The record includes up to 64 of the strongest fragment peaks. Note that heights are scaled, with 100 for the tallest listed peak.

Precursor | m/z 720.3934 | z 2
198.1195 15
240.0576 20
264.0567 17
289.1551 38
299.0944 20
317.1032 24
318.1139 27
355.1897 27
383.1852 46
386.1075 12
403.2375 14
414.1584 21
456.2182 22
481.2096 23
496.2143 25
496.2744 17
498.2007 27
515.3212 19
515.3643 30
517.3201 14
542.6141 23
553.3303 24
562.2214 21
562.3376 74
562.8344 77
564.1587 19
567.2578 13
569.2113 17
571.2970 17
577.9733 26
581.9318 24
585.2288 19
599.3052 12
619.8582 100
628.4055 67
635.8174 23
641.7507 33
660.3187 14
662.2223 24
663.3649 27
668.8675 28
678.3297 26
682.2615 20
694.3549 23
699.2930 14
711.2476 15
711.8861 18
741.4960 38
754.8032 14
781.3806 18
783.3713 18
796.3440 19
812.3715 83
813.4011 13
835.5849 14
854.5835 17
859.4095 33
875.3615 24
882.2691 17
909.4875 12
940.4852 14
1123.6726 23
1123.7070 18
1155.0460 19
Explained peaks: [(289.1551, "y3 +GGR"), (515.3212, "y5 +LL"), (628.4055, "y6 +I"), (741.4960, "y7 +I"), (854.5835, "y8 +I"), (1123.6726, "y11 +PGD"), (562.3376, "y11++"), (619.8582, "y12++ +D"), (663.3649, "y13++ +S"), (317.1032, "b3 +NSD"), (414.1584, "b4 +P"), (699.2930, "b7 +GDI"), (812.3715, "b8 +I"), (553.3303, "y11-H2O++"), (299.0944, "b3-H2O"), (682.2615, "b7-NH3"), (711.8861, "parent-NH3++"), (496.2744, "int. PGDII"), (562.8344, "y11++ 13C")]
Ranking:
1) NSDPGDIIILLGGR (prob. 0.99)
Chemical formula: C62H106N18O21; Error: -4.0 ppm; Bond coverage: 9 of 13; Precursor neutral mass: 1438.772 Da; Peptide ends: one end was not made by the enzyme

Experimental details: The proteins had been digested by trypsin.